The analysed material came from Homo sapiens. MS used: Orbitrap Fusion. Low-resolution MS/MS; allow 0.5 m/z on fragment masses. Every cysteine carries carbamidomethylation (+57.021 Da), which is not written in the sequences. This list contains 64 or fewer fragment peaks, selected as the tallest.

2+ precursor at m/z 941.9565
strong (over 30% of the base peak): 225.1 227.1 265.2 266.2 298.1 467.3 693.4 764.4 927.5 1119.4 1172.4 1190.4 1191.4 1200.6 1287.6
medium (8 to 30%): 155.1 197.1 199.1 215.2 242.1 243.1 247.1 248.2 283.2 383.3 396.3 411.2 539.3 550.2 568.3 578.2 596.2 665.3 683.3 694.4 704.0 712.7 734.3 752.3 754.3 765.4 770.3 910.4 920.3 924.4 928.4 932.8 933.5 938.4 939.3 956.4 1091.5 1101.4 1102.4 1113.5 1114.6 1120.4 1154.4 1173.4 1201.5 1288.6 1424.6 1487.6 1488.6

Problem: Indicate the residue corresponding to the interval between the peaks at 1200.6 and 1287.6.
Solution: The observed gap, 87.0, agrees with the residue mass of serine (S), 87.0.

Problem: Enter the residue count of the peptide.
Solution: It contains 16 residues.

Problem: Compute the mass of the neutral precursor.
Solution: With 1.00728 as the proton mass, (m/z − 1.00728) × 2 = 1881.898 Da.

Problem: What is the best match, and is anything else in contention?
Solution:
1) ELESHSSWYAPEALQK[Label:13C(6)15N(2)], probability 0.99

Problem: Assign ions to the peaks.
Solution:
  155.1 y1
  283.2 y2
  396.3 y3
  467.3 y4
  693.4 y6
  764.4 y7
  927.5 y8
  1113.5 y9
  1200.6 y10
  1287.6 y11
  1424.6 y12
  243.1 b2
  596.2 b5
  683.3 b6
  770.3 b7
  956.4 b8
  1119.4 b9
  1190.4 b10
  1487.6 b13
  265.2 y2-H2O
  266.2 y2-NH3
  910.4 y8-NH3
  704.0 y12-H2O++
  225.1 b2-H2O
  578.2 b5-H2O
  665.3 b6-H2O
  752.3 b7-H2O
  938.4 b8-H2O
  1101.4 b9-H2O
  1172.4 b10-H2O
  215.2 a2
  568.3 a5
  1091.5 a9
  932.8 precursor-H2O++
  694.4 y6 M+1
  765.4 y7 M+1
  928.4 y8 M+1
  939.3 b8-H2O M+1
  1102.4 b9-H2O M+1
  1114.6 y9 M+1
  1120.4 b9 M+1
  1173.4 b10-H2O M+1
  1191.4 b10 M+1
  1201.5 y10 M+1
  1288.6 y11 M+1
  1488.6 b13 M+1